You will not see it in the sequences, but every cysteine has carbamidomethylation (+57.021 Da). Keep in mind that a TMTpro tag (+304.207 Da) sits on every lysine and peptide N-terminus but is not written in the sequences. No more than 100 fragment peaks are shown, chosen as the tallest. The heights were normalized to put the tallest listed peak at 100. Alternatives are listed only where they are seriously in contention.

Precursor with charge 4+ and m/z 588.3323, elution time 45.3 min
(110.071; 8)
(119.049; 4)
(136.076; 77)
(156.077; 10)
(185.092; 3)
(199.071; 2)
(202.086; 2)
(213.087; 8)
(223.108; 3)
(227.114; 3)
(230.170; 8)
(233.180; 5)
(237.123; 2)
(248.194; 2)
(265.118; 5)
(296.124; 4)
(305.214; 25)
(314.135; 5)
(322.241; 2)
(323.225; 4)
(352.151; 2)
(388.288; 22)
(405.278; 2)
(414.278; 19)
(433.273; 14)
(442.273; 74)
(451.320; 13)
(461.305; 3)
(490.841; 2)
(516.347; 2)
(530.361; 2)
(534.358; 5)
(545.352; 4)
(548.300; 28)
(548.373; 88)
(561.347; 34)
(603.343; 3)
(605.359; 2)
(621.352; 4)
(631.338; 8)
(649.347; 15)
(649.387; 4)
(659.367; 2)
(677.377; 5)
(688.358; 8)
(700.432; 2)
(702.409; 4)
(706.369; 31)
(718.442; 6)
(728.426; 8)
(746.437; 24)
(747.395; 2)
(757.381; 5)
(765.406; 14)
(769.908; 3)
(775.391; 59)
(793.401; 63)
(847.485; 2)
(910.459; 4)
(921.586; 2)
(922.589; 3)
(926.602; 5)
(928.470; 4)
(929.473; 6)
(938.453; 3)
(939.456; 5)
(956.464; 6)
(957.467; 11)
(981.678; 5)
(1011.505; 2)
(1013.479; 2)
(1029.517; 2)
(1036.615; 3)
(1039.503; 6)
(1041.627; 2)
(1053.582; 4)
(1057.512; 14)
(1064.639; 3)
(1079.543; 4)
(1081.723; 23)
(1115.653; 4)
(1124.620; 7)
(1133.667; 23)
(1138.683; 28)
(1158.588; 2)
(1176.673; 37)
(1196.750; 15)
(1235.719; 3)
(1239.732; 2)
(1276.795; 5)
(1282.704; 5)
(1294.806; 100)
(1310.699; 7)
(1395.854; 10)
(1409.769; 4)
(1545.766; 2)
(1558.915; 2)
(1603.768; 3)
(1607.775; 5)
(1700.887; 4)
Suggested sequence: QDTGSYTPDTKPK, probability 99%
Modifications: only the fixed ones | Molecular formula: C85[13C]21H171N19[15N]6O33 | Intensity explained: 51% | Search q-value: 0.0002 | Protein's organism: Rattus norvegicus | Measured neutral mass: 2349.300 Da | Order not shown by the fragments: none
Peak identities:
* 451.320 = y_1
* 548.373 = y_2
* 490.841 = y_3++
* 1081.723 = y_4
* 1196.750 = y_5
* 433.273 = b_1
* 548.300 = b_2
* 649.347 = b_3
* 706.369 = b_4
* 793.401 = b_5
* 956.464 = b_6
* 1057.512 = b_7
* 530.361 = y_2-H2O
* 631.338 = b_3-H2O
* 688.358 = b_4-H2O
* 775.391 = b_5-H2O
* 938.453 = b_6-H2O
* 1039.503 = b_7-H2O
* 405.278 = a_1
* 621.352 = a_3
* 765.406 = a_5
* 928.470 = a_6
* 1029.517 = a_7
* 185.092 = internal-PD-CO
* 213.087 = internal-PD
* 237.123 = internal-YT-CO
* 265.118 = internal-YT
* 296.124 = internal-TPD-H2O
* 314.135 = internal-TPD
* 352.151 = internal-SYT
* 516.347 = internal-TK-H2O
* 534.358 = internal-TK
* 649.387 = internal-DTK
* 746.437 = internal-PDTK
* 136.076 = Y immonium
* 305.214 = tag ion

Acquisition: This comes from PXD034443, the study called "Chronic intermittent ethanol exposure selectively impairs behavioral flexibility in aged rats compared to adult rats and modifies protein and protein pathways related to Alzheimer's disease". This one is from Rattus norvegicus. Cleaved with trypsin. Recorded on Q Exactive HF.